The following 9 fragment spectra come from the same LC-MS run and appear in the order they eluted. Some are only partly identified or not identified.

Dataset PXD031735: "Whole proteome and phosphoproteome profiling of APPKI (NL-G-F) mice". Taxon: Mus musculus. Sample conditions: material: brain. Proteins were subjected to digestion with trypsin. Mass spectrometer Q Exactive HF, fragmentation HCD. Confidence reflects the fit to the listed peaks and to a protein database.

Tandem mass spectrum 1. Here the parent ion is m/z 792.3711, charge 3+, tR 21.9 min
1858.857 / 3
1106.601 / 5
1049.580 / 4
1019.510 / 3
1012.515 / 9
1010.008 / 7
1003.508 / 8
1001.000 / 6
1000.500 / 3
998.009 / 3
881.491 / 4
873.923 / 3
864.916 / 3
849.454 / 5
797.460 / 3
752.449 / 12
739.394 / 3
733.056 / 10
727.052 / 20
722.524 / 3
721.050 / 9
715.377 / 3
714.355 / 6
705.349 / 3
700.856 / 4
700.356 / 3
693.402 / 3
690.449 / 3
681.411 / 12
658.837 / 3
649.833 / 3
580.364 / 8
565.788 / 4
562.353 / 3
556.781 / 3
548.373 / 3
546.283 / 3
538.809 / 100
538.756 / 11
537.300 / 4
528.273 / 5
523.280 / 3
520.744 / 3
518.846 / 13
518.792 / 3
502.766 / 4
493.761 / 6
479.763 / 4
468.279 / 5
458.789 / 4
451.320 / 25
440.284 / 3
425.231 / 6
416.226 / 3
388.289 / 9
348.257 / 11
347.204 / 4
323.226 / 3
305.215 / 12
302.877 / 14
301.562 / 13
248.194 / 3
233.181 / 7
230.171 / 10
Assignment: [TMTpro]-YS[Phospho]RSSHS[Phospho]GPAEATEK[TMTpro] 80%; alternatively [TMTpro]-YSRS[Phospho]SHS[Phospho]GPAEATEK[TMTpro] 10%
From protein: C-type mannose receptor 2 (Mrc2, Q64449); Organism: Mus musculus
Assigned peaks, assuming the first: 305.22 (cleaved tag), 347.20 (b3-H3PO4²⁺), 440.28 (a1), 451.32 (y1), 468.28 (b1), 502.77 (b6-H3PO4²⁺), 537.30 (b2-H3PO4), 562.35 (y2-H2O), 580.36 (y2), 681.41 (y3), 693.40 (b3-H3PO4), 700.36 (y11-H3PO4²⁺), 700.86 (y11-H3PO4²⁺ M+1), 752.45 (y4), 881.49 (y5), 1049.58 (y7), 1106.60 (y8)

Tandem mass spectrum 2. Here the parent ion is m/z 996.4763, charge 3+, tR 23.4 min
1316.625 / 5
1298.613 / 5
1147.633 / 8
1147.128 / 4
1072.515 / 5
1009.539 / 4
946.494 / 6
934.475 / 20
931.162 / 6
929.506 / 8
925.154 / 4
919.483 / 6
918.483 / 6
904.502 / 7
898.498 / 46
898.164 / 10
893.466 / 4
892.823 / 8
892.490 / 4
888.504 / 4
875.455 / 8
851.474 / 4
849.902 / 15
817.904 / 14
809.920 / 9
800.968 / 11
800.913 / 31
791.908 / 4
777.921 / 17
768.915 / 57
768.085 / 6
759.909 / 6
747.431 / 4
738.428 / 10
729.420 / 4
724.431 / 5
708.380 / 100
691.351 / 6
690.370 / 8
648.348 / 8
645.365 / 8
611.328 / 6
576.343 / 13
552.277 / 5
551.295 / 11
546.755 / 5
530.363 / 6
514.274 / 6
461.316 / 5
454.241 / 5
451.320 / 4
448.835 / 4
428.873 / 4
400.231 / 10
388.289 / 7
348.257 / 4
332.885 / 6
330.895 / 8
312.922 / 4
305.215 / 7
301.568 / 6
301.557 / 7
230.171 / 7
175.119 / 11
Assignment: [TMTpro]-RDS[Phospho]TEAPK[TMTpro]PESS[Phospho]PEPPPGQGR 60%; alternatively [TMTpro]-RDST[Phospho]EAPK[TMTpro]PESS[Phospho]PEPPPGQGR 20%; alternatively [TMTpro]-RDS[Phospho]TEAPK[TMTpro]PES[Phospho]SPEPPPGQGR 15%
Assigned peaks, assuming the first: 175.12 (y1), 305.22 (cleaved tag), 461.32 (b1), 514.27 (y5), 576.34 (b2), 611.33 (y6), 645.37 (b3-H3PO4), 691.35 (y7-NH3), 708.38 (y7), 738.43 (b8-H3PO4²⁺), 851.47 (b10-H3PO4²⁺), 875.46 (b5-H3PO4), 934.48 (y9), 946.49 (b6-H3PO4), 1072.52 (y17²⁺), 1316.63 (y13-H3PO4)

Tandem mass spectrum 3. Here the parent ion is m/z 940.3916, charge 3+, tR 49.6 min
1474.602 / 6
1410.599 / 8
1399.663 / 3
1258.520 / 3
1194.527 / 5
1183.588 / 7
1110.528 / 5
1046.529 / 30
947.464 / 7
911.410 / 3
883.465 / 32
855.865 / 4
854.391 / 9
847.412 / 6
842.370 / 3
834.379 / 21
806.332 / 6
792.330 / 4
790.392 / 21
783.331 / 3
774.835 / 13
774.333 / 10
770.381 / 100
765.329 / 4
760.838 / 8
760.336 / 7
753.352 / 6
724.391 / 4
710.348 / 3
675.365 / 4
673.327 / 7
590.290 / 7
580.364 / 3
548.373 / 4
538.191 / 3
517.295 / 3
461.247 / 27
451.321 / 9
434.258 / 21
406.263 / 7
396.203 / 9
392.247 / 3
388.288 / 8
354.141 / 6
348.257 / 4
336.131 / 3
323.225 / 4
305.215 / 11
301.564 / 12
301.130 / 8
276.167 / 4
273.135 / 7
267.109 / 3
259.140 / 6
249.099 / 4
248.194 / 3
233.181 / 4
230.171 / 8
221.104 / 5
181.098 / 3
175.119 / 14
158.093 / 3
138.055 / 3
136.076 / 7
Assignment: [TMTpro]-EM[Oxidation]GTDGYS[Phospho]DSEHYLPM[Oxidation]EGQTR 60%; alternatively [TMTpro]-EM[Oxidation]GTDGYSDS[Phospho]EHYLPM[Oxidation]EGQTR 40%
Assigned peaks, assuming the first: 136.08 (imm(Y)), 158.09 (y1-NH3), 175.12 (y1), 259.14 (y2-NH3), 276.17 (y2), 305.22 (cleaved tag), 336.13 (SEH-H2O internal), 354.14 (SEH internal), 406.26 (a1), 434.26 (b1), 461.25 (y4), 517.30 (b2-CH4SO), 590.29 (y5), 673.33 (y6-CH4SO), 675.37 (b4-CH4SO), 770.38 (y7-CH4SO), 790.39 (b5-CH4SO), 806.33 (b12-H3PO4²⁺), 834.38 (y7), 847.41 (b6-CH4SO), 854.39 (b5), 883.47 (y8-CH4SO), 911.41 (b6), 947.46 (y8), 1046.53 (y9-CH4SO), 1110.53 (y9), 1183.59 (y10-CH4SO), 1258.52 (b9-H3PO4), 1399.66 (y12-CH4SO), 1474.60 (b11-H3PO4)

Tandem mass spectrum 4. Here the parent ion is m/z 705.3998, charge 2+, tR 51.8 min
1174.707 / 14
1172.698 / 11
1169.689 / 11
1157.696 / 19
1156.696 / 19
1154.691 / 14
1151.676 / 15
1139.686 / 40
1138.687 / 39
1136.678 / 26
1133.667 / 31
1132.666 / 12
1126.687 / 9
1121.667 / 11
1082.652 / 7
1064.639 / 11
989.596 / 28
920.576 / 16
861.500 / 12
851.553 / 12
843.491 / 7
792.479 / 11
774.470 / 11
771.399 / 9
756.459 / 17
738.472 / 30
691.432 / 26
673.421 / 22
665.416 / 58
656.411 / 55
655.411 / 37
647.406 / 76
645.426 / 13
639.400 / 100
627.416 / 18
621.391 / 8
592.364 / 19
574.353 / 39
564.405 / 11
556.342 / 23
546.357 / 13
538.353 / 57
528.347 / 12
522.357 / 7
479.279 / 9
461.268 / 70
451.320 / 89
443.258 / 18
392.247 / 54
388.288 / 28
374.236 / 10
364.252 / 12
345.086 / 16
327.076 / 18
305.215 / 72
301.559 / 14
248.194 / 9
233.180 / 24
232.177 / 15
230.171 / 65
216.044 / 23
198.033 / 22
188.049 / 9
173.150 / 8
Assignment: [TMTpro]-SS[Phospho]LVTSK[TMTpro] 99%
Mods: a TMTpro tag on the N-terminus, phosphorylation on S2 and a TMTpro tag on K7; Precursor error: +1.9 ppm; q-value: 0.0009; From protein: Alpha-endosulfine (Ensa, P60840); Organism: Mus musculus
Assigned peaks: 305.22 (cleaved tag), 364.25 (a1), 392.25 (b1), 451.32 (y1), 461.27 (b2-H3PO4), 538.35 (y2), 574.35 (b3-H3PO4), 621.39 (y3-H2O), 639.40 (y3), 656.41 (precursor-H3PO4²⁺), 673.42 (b4-H3PO4), 738.47 (y4), 771.40 (b4), 774.47 (b5-H3PO4), 851.55 (y5), 861.50 (b6-H3PO4), 920.58 (y6-H3PO4)

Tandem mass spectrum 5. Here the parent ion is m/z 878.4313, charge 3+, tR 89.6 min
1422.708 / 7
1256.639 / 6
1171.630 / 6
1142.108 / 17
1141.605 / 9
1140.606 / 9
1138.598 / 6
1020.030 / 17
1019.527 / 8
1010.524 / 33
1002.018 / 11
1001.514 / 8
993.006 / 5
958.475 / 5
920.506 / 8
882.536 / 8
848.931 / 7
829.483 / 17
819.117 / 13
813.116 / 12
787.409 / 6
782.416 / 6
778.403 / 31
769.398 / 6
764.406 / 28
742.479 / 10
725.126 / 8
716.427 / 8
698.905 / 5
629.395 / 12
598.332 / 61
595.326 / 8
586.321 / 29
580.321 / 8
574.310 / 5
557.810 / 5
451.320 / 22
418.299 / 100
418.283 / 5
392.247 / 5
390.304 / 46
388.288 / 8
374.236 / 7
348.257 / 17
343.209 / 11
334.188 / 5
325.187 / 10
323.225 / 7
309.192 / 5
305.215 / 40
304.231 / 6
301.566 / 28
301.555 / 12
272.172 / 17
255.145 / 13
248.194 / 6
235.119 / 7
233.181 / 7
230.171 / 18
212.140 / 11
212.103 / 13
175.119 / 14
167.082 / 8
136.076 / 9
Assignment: [TMTpro]-LPNLAS[Phospho]PSAEGPPRPS[Phospho]PGTAPR 98%
Mods: a TMTpro tag on the N-terminus, phosphorylation on S6 and phosphorylation on S16; Precursor error: -0.6 ppm; From protein: Target of Myb1 membrane trafficking protein (Tom1, O88746); Organism: Mus musculus
Assigned peaks: 175.12 (y1), 212.10 (PN internal), 255.15 (y2-NH3), 272.17 (y2), 305.22 (cleaved tag), 325.19 (PNL internal), 343.21 (y3), 390.30 (a1), 418.30 (b1), 557.81 (y11-H3PO4²⁺), 580.32 (y6-H2O), 586.32 (y12-H3PO4²⁺), 598.33 (y6), 629.40 (b3), 742.48 (b4), 764.41 (y8-H3PO4), 778.40 (y16-H3PO4²⁺), 882.54 (b6-H3PO4), 920.51 (y9-H3PO4), 1171.63 (y12-H3PO4)

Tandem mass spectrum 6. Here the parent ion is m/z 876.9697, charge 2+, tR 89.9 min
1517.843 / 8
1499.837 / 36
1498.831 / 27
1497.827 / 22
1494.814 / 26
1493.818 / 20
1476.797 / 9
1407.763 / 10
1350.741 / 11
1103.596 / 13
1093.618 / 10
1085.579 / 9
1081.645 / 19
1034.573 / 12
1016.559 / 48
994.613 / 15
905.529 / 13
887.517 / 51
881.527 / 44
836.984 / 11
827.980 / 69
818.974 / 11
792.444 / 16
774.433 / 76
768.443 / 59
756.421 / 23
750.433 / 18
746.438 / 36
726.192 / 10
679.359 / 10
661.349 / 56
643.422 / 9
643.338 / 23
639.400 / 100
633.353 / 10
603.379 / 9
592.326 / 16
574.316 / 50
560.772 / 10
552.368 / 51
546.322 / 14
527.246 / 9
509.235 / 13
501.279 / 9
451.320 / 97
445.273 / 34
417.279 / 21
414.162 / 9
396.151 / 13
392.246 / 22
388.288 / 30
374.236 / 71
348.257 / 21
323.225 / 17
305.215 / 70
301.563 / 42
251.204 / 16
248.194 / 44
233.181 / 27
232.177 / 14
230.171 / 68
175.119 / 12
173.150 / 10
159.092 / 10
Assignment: [TMTpro]-S[Phospho]AESLLESTK[TMTpro] 80%; alternatively [TMTpro]-SAES[Phospho]LLESTK[TMTpro] 20%
From protein: Sorbin and SH3 domain-containing protein 1 (Sorbs1, Q62417); Organism: Mus musculus
Assigned peaks, assuming the first: 305.22 (cleaved tag), 445.27 (b2-H3PO4), 451.32 (y1), 552.37 (y2), 574.32 (b3-H3PO4), 639.40 (y3), 661.35 (b4-H3PO4), 750.43 (y4-H2O), 768.44 (y4), 774.43 (b5-H3PO4), 827.98 (precursor-H3PO4²⁺), 881.53 (y5), 887.52 (b6-H3PO4), 994.61 (y6), 1016.56 (b7-H3PO4), 1081.65 (y7), 1103.60 (b8-H3PO4)

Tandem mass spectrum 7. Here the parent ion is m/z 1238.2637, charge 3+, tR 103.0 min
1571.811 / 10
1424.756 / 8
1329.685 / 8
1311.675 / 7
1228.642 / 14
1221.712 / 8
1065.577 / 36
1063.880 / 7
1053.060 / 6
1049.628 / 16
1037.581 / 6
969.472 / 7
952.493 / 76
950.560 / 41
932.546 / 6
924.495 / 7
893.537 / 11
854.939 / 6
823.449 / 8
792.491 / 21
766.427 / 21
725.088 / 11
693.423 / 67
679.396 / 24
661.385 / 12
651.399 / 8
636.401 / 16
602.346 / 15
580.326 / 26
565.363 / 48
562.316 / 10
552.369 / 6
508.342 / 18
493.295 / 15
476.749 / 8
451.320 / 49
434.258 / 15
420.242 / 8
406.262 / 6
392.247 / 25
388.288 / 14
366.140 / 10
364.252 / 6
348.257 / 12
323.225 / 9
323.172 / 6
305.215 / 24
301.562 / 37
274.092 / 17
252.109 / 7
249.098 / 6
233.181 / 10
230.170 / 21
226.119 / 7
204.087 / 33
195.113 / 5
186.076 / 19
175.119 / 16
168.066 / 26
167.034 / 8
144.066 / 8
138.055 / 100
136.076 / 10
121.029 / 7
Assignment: [TMTpro]-STSVSGEIYTLEHNDGS[Phospho]QSDTAVGTVGAGGK[TMTpro] 50%; alternatively [TMTpro]-STSVSGEIYTLEHNDGSQS[Phospho]DTAVGTVGAGGK[TMTpro] 45%
From protein: Regulating synaptic membrane exocytosis protein 1 (Rims1, Q99NE5); Organism: Mus musculus
Assigned peaks, assuming the first: 136.08 (imm(Y)), 252.11 (HN internal), 305.22 (cleaved tag), 364.25 (a1), 392.25 (b1), 451.32 (y1), 493.30 (b2), 508.34 (y2), 562.32 (b3-H2O), 565.36 (y3), 580.33 (b3), 636.40 (y4), 651.40 (a4), 661.39 (b4-H2O), 679.40 (b4), 693.42 (y5), 766.43 (b5), 792.49 (y6), 823.45 (b6), 854.94 (b13²⁺), 893.54 (y7), 924.50 (a7), 932.55 (y8-H2O), 950.56 (y8), 952.49 (b7), 969.47 (b15²⁺), 1037.58 (a8), 1049.63 (y9), 1065.58 (b8), 1221.71 (y11), 1228.64 (b9), 1311.68 (b10-H2O), 1329.69 (b10), 1424.76 (b11-H2O), 1571.81 (b12)

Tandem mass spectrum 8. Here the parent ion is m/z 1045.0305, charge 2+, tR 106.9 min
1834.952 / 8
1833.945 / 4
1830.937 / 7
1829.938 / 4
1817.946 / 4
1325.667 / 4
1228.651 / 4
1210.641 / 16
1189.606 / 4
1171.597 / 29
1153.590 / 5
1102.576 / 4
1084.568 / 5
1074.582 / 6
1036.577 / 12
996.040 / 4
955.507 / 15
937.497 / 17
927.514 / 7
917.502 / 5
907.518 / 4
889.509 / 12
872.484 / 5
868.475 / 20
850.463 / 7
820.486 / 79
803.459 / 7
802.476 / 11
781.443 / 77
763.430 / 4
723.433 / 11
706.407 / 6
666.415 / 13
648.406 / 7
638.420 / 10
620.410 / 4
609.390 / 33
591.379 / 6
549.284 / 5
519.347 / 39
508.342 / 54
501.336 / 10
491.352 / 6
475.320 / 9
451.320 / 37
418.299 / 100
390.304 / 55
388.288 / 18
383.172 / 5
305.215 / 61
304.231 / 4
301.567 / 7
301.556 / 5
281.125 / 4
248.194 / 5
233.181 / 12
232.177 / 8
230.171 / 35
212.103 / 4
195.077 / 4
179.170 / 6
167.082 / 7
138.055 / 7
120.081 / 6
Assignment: [TMTpro]-LTFDSSFS[Phospho]PNTGK[TMTpro] 99%
Mods: a TMTpro tag on the N-terminus, phosphorylation on S8 and a TMTpro tag on K13; Precursor error: +1.8 ppm; From protein: Non-selective voltage-gated ion channel VDAC1 (Vdac1, Q60932); Organism: Mus musculus
Assigned peaks: 120.08 (imm(F)), 212.10 (PN internal), 305.22 (cleaved tag), 390.30 (a1), 418.30 (b1), 451.32 (y1), 491.35 (a2), 501.34 (b2-H2O), 508.34 (y2), 519.35 (b2), 591.38 (y3-H2O), 609.39 (y3), 638.42 (a3), 648.41 (b3-H2O), 666.42 (b3), 706.41 (y4-NH3), 723.43 (y4), 763.43 (b4-H2O), 781.44 (b4), 802.48 (y5-H2O), 803.46 (y5-NH3), 820.49 (y5), 850.46 (b5-H2O), 868.48 (b5), 889.51 (y6-H3PO4), 927.51 (a6), 937.50 (b6-H2O), 955.51 (b6), 996.04 (precursor-H3PO4²⁺), 1036.58 (y7-H3PO4), 1074.58 (a7), 1084.57 (b7-H2O), 1102.58 (b7), 1171.60 (b8-H3PO4), 1210.64 (y9-H3PO4), 1325.67 (y10-H3PO4)

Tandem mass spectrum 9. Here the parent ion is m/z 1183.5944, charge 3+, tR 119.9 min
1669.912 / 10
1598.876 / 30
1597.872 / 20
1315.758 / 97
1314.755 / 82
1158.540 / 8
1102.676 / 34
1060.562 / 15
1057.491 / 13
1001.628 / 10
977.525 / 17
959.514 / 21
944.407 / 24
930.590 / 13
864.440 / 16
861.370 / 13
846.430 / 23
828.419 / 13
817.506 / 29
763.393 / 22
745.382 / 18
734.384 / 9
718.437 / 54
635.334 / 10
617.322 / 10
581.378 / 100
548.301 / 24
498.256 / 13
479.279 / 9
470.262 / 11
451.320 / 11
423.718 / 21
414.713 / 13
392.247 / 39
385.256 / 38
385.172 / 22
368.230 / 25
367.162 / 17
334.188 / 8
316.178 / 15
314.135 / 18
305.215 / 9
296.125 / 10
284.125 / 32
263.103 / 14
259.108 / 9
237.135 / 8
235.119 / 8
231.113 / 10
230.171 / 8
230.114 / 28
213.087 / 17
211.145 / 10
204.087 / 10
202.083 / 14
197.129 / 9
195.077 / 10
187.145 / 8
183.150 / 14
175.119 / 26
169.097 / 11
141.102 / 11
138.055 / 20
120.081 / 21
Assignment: [TMTpro]-SSS[Phospho]SQTLTQFDSNIAPADPDTAIVHPVPIR 65%; alternatively [TMTpro]-SSSS[Phospho]QTLTQFDSNIAPADPDTAIVHPVPIR 30%
From protein: RalBP1-associated Eps domain-containing protein 1 (Reps1, O54916); Organism: Mus musculus
Assigned peaks, assuming the first: 120.08 (imm(F)), 141.10 (AP-CO internal), 169.10 (AP internal), 175.12 (y1), 183.15 (PI-CO internal), 197.13 (PV internal), 202.08 (SN internal), 211.15 (PI internal), 213.09 (DP internal), 230.11 (QT internal), 235.12 (HP internal), 237.14 (VH internal), 263.10 (FD internal), 284.13 (PAD internal), 296.13 (PDT-H2O internal), 305.22 (cleaved tag), 314.14 (PDT internal), 334.19 (VHP internal), 368.23 (y3-NH3), 385.17 (PDTA internal), 385.26 (y3), 392.25 (b1), 479.28 (b2), 498.26 (PDTAI internal), 548.30 (b3-H3PO4), 581.38 (y5), 635.33 (b4-H3PO4), 718.44 (y6), 763.39 (b5-H3PO4), 817.51 (y7), 861.37 (b5), 864.44 (b6-H3PO4), 930.59 (y8), 944.41 (b6-H2O), 977.53 (b7-H3PO4), 1001.63 (y9), 1057.49 (b7-H2O), 1102.68 (y10), 1158.54 (b8-H2O), 1314.76 (y12), 1315.76 (y12 M+1), 1597.87 (y15), 1598.88 (y15 M+1)